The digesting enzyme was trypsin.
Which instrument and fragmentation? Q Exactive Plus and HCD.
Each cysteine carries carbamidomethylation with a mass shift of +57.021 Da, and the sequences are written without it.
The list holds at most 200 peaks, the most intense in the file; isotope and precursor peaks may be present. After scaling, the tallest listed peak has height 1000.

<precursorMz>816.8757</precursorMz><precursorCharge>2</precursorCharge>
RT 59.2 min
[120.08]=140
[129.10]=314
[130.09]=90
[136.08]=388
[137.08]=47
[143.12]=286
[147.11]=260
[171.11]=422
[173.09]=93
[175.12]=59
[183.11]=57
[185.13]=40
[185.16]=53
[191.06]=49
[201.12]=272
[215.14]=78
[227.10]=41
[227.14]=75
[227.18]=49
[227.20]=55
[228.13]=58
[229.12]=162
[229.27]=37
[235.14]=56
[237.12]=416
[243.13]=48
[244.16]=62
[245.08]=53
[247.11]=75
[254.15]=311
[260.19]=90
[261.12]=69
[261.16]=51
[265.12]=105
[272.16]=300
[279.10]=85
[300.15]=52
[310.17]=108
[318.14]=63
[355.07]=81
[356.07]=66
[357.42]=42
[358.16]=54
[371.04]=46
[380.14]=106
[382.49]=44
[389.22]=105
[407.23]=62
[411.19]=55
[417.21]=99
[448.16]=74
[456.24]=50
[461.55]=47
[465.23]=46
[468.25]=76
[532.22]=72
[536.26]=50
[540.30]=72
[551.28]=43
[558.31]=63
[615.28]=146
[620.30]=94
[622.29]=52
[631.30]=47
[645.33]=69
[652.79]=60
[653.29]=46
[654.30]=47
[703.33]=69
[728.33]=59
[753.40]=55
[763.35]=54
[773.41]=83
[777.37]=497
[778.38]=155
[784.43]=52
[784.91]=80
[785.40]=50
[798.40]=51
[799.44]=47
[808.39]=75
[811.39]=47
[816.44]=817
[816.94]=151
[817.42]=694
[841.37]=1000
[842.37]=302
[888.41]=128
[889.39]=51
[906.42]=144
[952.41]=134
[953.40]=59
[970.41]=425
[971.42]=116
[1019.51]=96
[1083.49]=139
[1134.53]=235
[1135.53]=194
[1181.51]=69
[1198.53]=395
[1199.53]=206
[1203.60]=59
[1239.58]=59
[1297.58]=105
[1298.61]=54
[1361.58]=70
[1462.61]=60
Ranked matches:
- VATYDLQ[Deamidated]PEM[Oxidation]SAYK - 0.98
Modified residues: deamidation on Q7 and oxidation on M10
Calculated monoisotopic mass: 1631.7389 Da
Error: -1.3 ppm
Matched intensity: 61%
Bond coverage: 10 of 13
Assignments: 129.10: y1-H2O | 130.09: y1-NH3 | 136.08: imm Y | 137.08: imm Y 13C | 143.12: a2 | 147.11: y1 | 171.11: b2 | 173.09: internal AT | 201.12: internal DL-CO | 215.14: internal LQ[Deamidated]-CO | 227.10: internal Q[Deamidated]P | 229.12: internal DL | 237.12: internal TY-CO | 243.13: internal LQ[Deamidated] | 244.16: a3 | 247.11: internal TY-H2O | 254.15: b3-H2O | 265.12: internal TY | 272.16: b3 | 279.10: internal YD | 310.17: y2 | 380.14: internal TYD | 417.21: b4-H2O | 468.25: y4 | 551.28: y5-CH4SO | 615.28: y5 | 645.33: b6-H2O | 777.37: y7-CH4SO | 778.38: y7-CH4SO 13C | 841.37: y7 | 842.37: y7 13C | 952.41: y8-H2O | 953.40: y8-NH3 | 970.41: y8 | 971.42: y8 13C | 1083.49: y9 | 1134.53: y10-CH4SO | 1135.53: y10-CH4SO 13C | 1181.51: y10-NH3 | 1198.53: y10 | 1199.53: y10 13C | 1297.58: y11-CH4SO | 1361.58: y11 | 1462.61: y12